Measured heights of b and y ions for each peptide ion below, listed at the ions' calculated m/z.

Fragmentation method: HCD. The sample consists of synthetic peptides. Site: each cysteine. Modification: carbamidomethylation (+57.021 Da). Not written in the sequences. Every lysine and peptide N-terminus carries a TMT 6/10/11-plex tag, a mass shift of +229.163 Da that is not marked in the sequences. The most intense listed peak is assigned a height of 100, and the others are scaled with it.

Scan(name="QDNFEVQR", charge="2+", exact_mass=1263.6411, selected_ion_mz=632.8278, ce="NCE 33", mass_to_charge=np.array([175.119, 358.229, 402.246, 473.256, 587.299, 792.400, 863.410, 962.478, 1090.537]), h=np.array([100, 38, 62, 75, 12, 38, 38, 25, 12]), label=["y1+", "b1+", "y3+", "b2+", "b3+", "y6+", "b5+", "b6+", "b7+"])

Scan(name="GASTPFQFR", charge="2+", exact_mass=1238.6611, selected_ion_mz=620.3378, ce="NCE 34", mass_to_charge=np.array([175.119, 287.192, 322.187, 358.229, 445.261, 450.246, 546.308, 790.430, 795.415, 882.447, 918.488, 953.484, 1065.557]), h=np.array([56, 13, 28, 16, 17, 8, 100, 47, 12, 19, 40, 9, 15]), label=["y1+", "b1+", "y2+", "b2+", "b3+", "y3+", "b4+", "b6+", "y6+", "y7+", "b7+", "y8+", "b8+"])

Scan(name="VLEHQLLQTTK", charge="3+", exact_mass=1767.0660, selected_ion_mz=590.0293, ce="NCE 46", mass_to_charge=np.array([329.239, 354.716, 376.276, 418.745, 442.323, 475.287, 477.323, 571.365, 578.371, 706.430, 708.424, 819.514, 836.483, 932.598]), h=np.array([26, 26, 18, 25, 29, 1, 16, 100, 17, 8, 30, 5, 3, 1]), label=["b1+", "b4++", "y1+", "b5++", "b2+", "b6++", "y2+", "b3+", "y3+", "y4+", "b4+", "y5+", "b5+", "y6+"])

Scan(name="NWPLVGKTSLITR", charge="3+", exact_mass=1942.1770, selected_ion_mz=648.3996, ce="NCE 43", mass_to_charge=np.array([175.119, 276.167, 344.213, 389.251, 530.292, 552.851, 589.367, 602.385, 658.927, 677.916, 690.414, 707.453, 721.432, 740.429, 777.974, 800.493, 839.498, 885.040, 1047.672, 1104.694, 1203.762, 1316.846, 1413.899]), h=np.array([61, 8, 100, 5, 53, 6, 8, 10, 5, 7, 9, 48, 14, 19, 8, 7, 8, 8, 3, 8, 4, 3, 8]), label=["y1+", "y2+", "b1+", "y3+", "b2+", "y8++", "y5+", "y9++", "y10++", "b8++", "y6+", "y11++", "b9++", "b4+", "b10++", "y12++", "b5+", "b12++", "y7+", "y8+", "y9+", "y10+", "y11+"])

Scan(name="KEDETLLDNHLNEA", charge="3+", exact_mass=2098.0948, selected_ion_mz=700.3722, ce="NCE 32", mass_to_charge=np.array([294.218, 333.140, 358.739, 416.252, 446.225, 480.774, 531.298, 583.283, 587.428, 587.840, 644.382, 697.326, 701.895, 758.917, 827.446, 831.498, 883.988, 1061.588, 1402.783, 1516.826]), h=np.array([1, 3, 4, 29, 1, 8, 14, 2, 4, 28, 19, 2, 91, 100, 10, 2, 1, 1, 1, 2]), label=["b1++", "y3+", "b2++", "b3++", "y4+", "b4++", "b5++", "y5+", "b1+", "b6++", "b7++", "y6+", "b8++", "b9++", "b10++", "b3+", "b11++", "b5+", "b8+", "b9+"])

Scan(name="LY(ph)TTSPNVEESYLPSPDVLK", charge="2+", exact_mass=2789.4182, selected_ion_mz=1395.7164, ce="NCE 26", mass_to_charge=np.array([343.254, 376.276, 489.360, 586.284, 588.428, 687.332, 788.379, 800.508, 875.411, 958.514, 984.593, 1086.507, 1097.677, 1185.575, 1260.740, 1314.618, 1347.772, 1443.661, 1476.815, 1693.756, 1806.840, 1916.021]), h=np.array([8, 27, 8, 4, 22, 4, 4, 13, 12, 4, 100, 5, 16, 8, 5, 7, 14, 10, 5, 5, 32, 6]), label=["b1+", "y1+", "y2+", "b2+", "y3+", "b3+", "b4+", "y5+", "b5+", "y15++", "y7+", "b7+", "y8+", "b8+", "y9+", "b9+", "y10+", "b10+", "y11+", "b12+", "b13+", "y15+"])

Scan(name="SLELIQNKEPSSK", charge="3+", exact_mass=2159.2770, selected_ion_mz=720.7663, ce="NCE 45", mass_to_charge=np.array([317.202, 376.276, 430.286, 463.308, 550.340, 559.329, 567.350, 624.372, 647.393, 672.413, 688.401, 692.932, 744.943, 776.435, 785.497, 801.485, 913.556, 1027.599, 1133.693, 1247.736, 1375.795]), h=np.array([40, 17, 22, 16, 11, 100, 3, 3, 80, 63, 3, 5, 2, 12, 26, 2, 13, 8, 2, 2, 1]), label=["b1+", "y1+", "b2+", "y2+", "y3+", "b3+", "y6++", "y7++", "y4+", "b4+", "y8++", "b8++", "y9++", "y5+", "b5+", "y10++", "b6+", "b7+", "y6+", "y7+", "y8+"])

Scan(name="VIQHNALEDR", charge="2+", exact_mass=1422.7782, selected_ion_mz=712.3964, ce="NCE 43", mass_to_charge=np.array([175.119, 290.146, 329.239, 411.245, 419.188, 427.709, 442.323, 446.764, 503.306, 532.273, 570.381, 603.310, 707.440, 717.353, 821.483, 854.411, 892.520, 982.470, 1095.554]), h=np.array([100, 45, 85, 72, 6, 2, 38, 34, 3, 8, 64, 14, 13, 18, 11, 20, 8, 14, 22]), label=["y1+", "y2+", "b1+", "b5++", "y3+", "y7++", "b2+", "b6++", "b7++", "y4+", "b3+", "y5+", "b4+", "y6+", "b5+", "y7+", "b6+", "y8+", "y9+"])

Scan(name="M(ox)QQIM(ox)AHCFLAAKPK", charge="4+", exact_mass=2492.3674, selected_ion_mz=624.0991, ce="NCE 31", mass_to_charge=np.array([376.276, 451.315, 473.328, 486.834, 505.264, 510.639, 543.376, 551.273, 616.910, 631.288, 633.323, 696.926, 746.407, 765.455, 800.974, 964.479]), h=np.array([10, 10, 30, 20, 10, 30, 40, 20, 80, 20, 10, 100, 10, 30, 20, 10]), label=["y1+", "y4++", "y2+", "y5++", "b2+", "y9+++", "y6++", "b7++", "y7++", "b8++", "b3+", "y8++", "b4+", "y9++", "y10++", "b6+"])

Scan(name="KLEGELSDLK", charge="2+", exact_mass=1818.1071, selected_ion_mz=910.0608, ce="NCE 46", mass_to_charge=np.array([376.276, 489.360, 508.313, 587.428, 604.387, 691.419, 700.512, 804.503, 829.555, 886.576, 990.567, 1015.619, 1119.609, 1128.703, 1330.762]), h=np.array([47, 82, 10, 100, 11, 15, 24, 10, 26, 14, 9, 35, 6, 8, 36]), label=["y1+", "y2+", "b5++", "b1+", "y3+", "y4+", "b2+", "y5+", "b3+", "b4+", "y7+", "b5+", "y8+", "b6+", "b8+"])

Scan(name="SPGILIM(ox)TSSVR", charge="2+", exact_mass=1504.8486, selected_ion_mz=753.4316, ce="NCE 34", mass_to_charge=np.array([175.119, 274.187, 317.202, 361.219, 448.251, 471.276, 549.299, 584.361, 595.334, 696.334, 697.445, 809.419, 810.529, 922.503, 957.564, 1092.608, 1145.644, 1189.661]), h=np.array([22, 3, 100, 3, 10, 6, 7, 20, 6, 3, 26, 3, 16, 4, 4, 1, 1, 16]), label=["y1+", "y2+", "b1+", "y3+", "y4+", "b3+", "y5+", "b4+", "y11++", "y6+", "b5+", "y7+", "b6+", "y8+", "b7+", "y10+", "b9+", "y11+"])